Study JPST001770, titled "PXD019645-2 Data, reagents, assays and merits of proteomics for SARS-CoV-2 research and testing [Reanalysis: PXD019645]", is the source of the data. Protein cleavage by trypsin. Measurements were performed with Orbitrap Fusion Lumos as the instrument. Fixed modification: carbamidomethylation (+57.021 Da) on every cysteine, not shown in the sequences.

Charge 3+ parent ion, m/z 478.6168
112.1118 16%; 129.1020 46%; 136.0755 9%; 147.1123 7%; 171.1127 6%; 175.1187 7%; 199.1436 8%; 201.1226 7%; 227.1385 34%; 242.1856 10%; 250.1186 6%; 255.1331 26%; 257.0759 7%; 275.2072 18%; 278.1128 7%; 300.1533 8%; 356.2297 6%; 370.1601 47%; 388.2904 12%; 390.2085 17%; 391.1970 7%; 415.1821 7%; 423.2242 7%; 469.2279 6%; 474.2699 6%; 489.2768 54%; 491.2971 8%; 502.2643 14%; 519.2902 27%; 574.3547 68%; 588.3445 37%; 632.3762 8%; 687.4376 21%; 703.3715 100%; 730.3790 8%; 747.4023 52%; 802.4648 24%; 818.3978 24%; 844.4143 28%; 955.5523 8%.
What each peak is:
* 147.1123 = y1
* 275.2072 = y2
* 388.2904 = y3
* 574.3547 = y5
* 687.4376 = y6
* 802.4648 = y7
* 242.1856 = b2
* 356.2297 = b3
* 519.2902 = b4
* 632.3762 = b5
* 747.4023 = b6
* 129.1020 = y1-H2O
* 502.2643 = b4-NH3
* 730.3790 = b6-NH3
* 491.2971 = a4
* 300.1533 = IGE internal
* 391.1970 = LNY internal
* 415.1821 = DIGE internal
* 136.0755 = immonium Y
Proposed sequence: KLNYLDIGEIKK, probability 0.99
Mods: none | Monoisotopic mass: 1432.8290 Da | Explained intensity: 44% | Backbone bonds with an ion: 9 of 11 | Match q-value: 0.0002 | Precursor neutral mass: 1432.829 Da | Stretches of unproven order: K1-L2, G8-E9